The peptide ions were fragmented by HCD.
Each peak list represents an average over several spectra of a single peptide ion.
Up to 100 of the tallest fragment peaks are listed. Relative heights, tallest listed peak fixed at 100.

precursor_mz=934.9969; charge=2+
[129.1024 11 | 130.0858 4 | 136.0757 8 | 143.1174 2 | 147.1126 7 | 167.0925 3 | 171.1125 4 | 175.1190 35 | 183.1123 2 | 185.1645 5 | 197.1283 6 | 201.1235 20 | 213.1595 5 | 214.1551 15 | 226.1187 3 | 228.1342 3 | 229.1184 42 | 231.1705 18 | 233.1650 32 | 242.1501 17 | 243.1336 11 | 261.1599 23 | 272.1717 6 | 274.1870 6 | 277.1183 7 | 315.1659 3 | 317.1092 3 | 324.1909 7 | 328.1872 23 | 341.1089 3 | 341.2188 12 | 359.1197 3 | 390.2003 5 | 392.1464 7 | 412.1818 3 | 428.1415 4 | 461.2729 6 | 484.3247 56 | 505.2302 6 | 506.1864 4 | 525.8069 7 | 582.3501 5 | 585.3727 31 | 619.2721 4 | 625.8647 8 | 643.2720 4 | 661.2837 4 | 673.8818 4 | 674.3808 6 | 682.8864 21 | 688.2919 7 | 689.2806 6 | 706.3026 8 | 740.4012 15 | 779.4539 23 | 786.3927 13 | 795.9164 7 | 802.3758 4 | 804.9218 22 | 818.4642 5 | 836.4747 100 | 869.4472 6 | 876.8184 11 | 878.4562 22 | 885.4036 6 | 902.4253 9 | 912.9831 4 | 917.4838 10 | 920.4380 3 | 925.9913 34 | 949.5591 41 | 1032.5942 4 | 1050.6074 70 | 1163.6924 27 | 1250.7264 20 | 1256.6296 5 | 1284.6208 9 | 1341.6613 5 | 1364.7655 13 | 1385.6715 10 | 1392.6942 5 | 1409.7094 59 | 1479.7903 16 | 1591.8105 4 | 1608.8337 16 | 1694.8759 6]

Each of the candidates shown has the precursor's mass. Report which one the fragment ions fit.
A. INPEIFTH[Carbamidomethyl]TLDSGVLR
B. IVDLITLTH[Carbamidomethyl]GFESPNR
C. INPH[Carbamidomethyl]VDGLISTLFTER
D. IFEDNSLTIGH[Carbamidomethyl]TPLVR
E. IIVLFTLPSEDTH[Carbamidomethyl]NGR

Candidate D. Number of matched b and y ions: 4 for A, 5 for B, 4 for C, 29 for D and 4 for E.

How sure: 99%
Peak labels: y1 at 175.1190, y2 at 274.1870, y4 at 484.3247, y5 at 585.3727, y6 at 779.4539, y7 at 836.4747, y8 at 949.5591, y9 at 1050.6074, y9^2 at 525.8069, y10 at 1163.6924, y10^2 at 582.3501, y11 at 1250.7264, y11^2 at 625.8647, y12 at 1364.7655, y12^2 at 682.8864, y13 at 1479.7903, y13^2 at 740.4012, y14 at 1608.8337, y14^2 at 804.9218, y15^2 at 878.4562, b2 at 261.1599, b3 at 390.2003, b4 at 505.2302, b5 at 619.2721, b6 at 706.3026, b8 at 920.4380, b11 at 1284.6208, b12 at 1385.6715, b15 at 1694.8759, y7-H2O at 818.4642, y9-H2O at 1032.5942, y12-H2O^2 at 673.8818, y14-NH3 at 1591.8105, y14-H2O^2 at 795.9164, y15-H2O^2 at 869.4472, b6-H2O at 688.2919, b6-NH3 at 689.2806, b8-H2O at 902.4253, a2 at 233.1650, a11 at 1256.6296, parent-H2O^2 at 925.9913, IG-CO internal at 143.1174, IG internal at 171.1125, SL-H2O internal at 183.1123, LV-CO internal at 185.1645, SL internal at 201.1235, LV internal at 213.1595, FE internal at 277.1183, NSL internal at 315.1659, DNS internal at 317.1092, EDN-H2O internal at 341.1089, EDN internal at 359.1197, FED internal at 392.1464, FEDN internal at 506.1864, y12-H2O^2 iso1 at 674.3808